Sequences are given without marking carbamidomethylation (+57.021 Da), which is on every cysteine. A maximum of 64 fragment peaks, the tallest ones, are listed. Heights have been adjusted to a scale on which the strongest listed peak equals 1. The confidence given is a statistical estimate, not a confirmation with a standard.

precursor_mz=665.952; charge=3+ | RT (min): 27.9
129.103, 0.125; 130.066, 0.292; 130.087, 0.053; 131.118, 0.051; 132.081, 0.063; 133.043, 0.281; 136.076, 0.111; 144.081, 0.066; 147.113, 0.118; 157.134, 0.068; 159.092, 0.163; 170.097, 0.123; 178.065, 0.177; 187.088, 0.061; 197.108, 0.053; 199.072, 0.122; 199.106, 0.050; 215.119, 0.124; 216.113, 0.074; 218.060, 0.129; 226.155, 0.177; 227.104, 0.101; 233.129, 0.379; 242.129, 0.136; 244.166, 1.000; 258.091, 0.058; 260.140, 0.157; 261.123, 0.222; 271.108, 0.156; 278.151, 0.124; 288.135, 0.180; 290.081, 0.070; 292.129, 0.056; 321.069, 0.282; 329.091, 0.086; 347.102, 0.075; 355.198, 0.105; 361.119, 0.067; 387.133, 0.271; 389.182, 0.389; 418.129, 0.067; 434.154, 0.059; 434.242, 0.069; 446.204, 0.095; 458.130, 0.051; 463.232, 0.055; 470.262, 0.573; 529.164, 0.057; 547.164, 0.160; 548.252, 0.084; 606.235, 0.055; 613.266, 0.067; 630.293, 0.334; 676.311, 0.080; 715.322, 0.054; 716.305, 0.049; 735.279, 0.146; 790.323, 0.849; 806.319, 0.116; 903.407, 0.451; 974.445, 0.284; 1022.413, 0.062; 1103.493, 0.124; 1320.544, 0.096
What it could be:
#1 WTPYQGCEALCCPEPK [firm, 99%]
Calculated monoisotopic mass: 1994.8325 Da; Matched intensity: 80%; Protein: C4b-binding protein alpha chain (C4BPA, P04003); Position in protein: 354-369; Observed mass: 1994.834 Da; Residues the ladder does not order: W1-T2, P3-Y4, G6-C7, P13-E14
Annotated peaks: y1-H2O (129.103), y1-NH3 (130.087), imm(C(cam)) (133.043), imm(Y) (136.076), y1 (147.113), imm(W) (159.092), TP internal (199.106), GC internal (218.060), y2-H2O (226.155), PE internal (227.104), PY-CO internal (233.129), y2 (244.166), CP internal (258.091), a2 (260.140), PY internal (261.123), b2 (288.135), CE internal (290.081), YQ internal (292.129), CC internal (321.069), GCE-H2O internal (329.091), GCE internal (347.102), y3-H2O (355.198), CEA internal (361.119), CPE internal (387.133), PYQ internal (389.182), LCC internal (434.154), PYQG internal (446.204), y4 (470.262), CCPE internal (547.164), b4 (548.252), PYQGC internal (606.235), y5-NH3 (613.266), y5 (630.293), b5 (676.311), b6-H2O (715.322), b6-NH3 (716.305), PYQGCE internal (735.279), y6 (790.323), y7 (903.407), y8 (974.445), b8 (1022.413), y9 (1103.493), y11 (1320.544)

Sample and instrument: The sample comes from Homo sapiens. Serum proteomes were profiled longitudinally in mother-infant dyads with HLA-conferred type 1 diabetes susceptibility, where infants were weaned to extensively hydrolyzed or regular infant formula. Maternal samples were taken in pregnancy, at delivery and postpartum, and infant samples from cord blood onward, to study feeding effects, dyad correlations and perinatal and age-related changes. The sample: material: serum; clinical group: HLA-conferred type 1 diabetes risk. The digestion used trypsin. Precursors were fragmented using HCD; instrument: Q Exactive HF.